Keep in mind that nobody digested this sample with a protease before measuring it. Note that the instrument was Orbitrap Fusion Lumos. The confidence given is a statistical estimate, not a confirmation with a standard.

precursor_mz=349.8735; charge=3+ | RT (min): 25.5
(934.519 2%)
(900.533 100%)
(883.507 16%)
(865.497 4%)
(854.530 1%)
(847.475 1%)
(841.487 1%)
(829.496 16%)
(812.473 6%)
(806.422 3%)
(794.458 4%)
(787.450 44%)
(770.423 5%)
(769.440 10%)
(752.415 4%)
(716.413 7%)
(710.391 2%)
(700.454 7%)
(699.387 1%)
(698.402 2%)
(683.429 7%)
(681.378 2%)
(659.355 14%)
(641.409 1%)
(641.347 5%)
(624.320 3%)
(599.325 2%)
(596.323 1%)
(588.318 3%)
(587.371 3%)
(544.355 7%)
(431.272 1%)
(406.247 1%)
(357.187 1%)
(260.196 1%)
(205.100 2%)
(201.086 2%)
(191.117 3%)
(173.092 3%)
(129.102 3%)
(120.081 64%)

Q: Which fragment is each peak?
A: 260.196: y2, 544.355: y5, 700.454: y6, 829.496: y7, 900.533: y8, 683.429: y6-NH3, 812.473: y7-NH3, 406.247: y7-H2O++, 883.507: y8-NH3, 191.117: a2, 173.092: int AE-CO, 201.086: int AE, 357.187: int AER, 120.081: immonium F

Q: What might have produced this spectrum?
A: FAERGARKI - firm, 99%

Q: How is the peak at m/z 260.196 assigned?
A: What appears at m/z 260.196 is y2, namely the last 2 residues (KI), charge 1+.

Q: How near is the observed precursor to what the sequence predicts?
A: The m/z calculates to 349.8734, so the error is +0.2 ppm.